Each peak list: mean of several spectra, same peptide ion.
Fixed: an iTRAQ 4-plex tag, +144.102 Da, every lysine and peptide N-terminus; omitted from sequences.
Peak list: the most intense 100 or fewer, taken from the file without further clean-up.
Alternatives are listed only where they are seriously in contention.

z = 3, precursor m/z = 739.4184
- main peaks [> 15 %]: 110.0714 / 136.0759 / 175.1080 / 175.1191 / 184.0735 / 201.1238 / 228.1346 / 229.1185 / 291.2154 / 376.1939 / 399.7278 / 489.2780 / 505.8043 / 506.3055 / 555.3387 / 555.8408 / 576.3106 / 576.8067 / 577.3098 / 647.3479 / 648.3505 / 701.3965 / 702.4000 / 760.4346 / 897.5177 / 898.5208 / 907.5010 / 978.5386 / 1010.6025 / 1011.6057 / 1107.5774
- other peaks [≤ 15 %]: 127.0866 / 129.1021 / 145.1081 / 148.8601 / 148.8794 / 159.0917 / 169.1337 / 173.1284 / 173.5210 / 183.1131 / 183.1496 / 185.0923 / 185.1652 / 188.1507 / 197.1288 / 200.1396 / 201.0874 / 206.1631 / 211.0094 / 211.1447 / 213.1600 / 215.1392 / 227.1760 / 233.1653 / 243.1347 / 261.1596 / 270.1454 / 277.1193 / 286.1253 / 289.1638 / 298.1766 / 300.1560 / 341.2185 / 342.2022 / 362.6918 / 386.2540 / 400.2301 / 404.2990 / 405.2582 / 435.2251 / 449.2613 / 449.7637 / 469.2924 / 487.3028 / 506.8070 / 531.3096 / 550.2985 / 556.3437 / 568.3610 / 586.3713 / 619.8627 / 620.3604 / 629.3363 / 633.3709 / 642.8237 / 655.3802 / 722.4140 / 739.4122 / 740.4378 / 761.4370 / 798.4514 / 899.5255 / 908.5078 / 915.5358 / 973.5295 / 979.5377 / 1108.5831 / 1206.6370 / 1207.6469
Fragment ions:
897.5177 b8
701.3965 b6
647.3479 y6
576.3106 y5
760.4346 y7
898.5208 b8 isotope
1010.6025 b9
907.5010 y8
702.4000 b6 isotope
175.1191 y1
978.5386 y9
1011.6057 b9 isotope
1107.5774 y10
577.3098 y5 isotope
376.1939 y3
648.3505 y6 isotope
489.2780 y4
761.4370 y7 isotope
908.5078 y8 isotope
979.5377 y9 isotope
188.1507 a1
586.3713 b5
739.4122 precursor(3+)
1207.6469 y11 isotope
798.4514 b7
289.1638 y2
145.1081 intact tag
1206.6370 y11
899.5255 b8 2nd isotope
386.2540 b3
1108.5831 y10 isotope
300.1560 int(VEA)
342.2022 int(IVE)
487.3028 b4
469.2924 b4-H2O
629.3363 y6-H2O
568.3610 b5-H2O
What it could be:
* AGLTVDPVIVEAFLASLSNR (99%)
Modifications: only the fixed ones
Formula: C97[13C]3H166N25[15N]O30
Monoisotopic mass: 2215.2334 Da
Bond coverage: 17 of 19

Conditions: The biological source of the sample is Plasmodium falciparum. The data were collected using HCD fragmentation.